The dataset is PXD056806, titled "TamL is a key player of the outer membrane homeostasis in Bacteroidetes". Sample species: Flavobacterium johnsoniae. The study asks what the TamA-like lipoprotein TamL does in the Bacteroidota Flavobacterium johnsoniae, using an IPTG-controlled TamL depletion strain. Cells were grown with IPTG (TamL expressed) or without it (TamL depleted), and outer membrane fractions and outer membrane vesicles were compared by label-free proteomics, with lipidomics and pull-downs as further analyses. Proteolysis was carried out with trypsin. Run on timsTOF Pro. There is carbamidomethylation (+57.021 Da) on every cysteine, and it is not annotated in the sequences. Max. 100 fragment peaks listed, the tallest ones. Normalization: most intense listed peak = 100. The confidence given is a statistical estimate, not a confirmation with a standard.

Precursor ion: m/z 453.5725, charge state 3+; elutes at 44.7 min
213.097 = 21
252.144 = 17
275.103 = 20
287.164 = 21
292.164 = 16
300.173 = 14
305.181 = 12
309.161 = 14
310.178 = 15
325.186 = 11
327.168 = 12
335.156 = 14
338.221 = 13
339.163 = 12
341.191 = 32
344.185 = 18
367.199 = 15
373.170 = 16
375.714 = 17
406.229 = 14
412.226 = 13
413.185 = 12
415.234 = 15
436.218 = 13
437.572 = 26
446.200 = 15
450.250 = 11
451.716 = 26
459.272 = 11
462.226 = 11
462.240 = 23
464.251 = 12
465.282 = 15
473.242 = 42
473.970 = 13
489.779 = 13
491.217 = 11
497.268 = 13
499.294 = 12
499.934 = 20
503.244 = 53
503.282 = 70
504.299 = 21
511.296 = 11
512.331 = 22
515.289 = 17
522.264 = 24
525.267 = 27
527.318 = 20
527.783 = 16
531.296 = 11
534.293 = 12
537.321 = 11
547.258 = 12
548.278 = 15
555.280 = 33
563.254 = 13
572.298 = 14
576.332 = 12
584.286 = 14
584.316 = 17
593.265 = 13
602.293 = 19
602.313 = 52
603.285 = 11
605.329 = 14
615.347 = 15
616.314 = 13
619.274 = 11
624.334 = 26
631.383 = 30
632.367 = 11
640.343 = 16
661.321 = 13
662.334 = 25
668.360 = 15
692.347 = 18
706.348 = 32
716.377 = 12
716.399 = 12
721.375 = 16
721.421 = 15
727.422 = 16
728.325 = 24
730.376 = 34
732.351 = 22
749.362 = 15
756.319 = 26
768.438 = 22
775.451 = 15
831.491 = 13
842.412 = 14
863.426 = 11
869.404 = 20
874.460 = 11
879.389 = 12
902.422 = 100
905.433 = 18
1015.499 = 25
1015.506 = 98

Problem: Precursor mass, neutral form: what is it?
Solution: M = (m/z − 1.00728) × 3 = 1357.696 Da.

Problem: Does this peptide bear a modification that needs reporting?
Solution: No modification to report.

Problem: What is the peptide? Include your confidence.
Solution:
1. MIVLGDKEYYK	very strong, 99%

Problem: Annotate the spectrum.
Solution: y2-H2O (292.164), y2 (310.178), y7²⁺ (451.716), y3 (473.242), b9²⁺ (525.267), y4 (602.293), y10-H2O²⁺ (605.329), y5 (730.376), y7 (902.422), y8 (1015.506)
Probable co-eluting peptide: STKGEVLPGATVEIIHKPTGTK, 5+, precursor 453.46. Ions: y3 (305.181), y4 (406.229), b5 (503.244), y5 (503.282), b6 (602.313), y7 (768.438)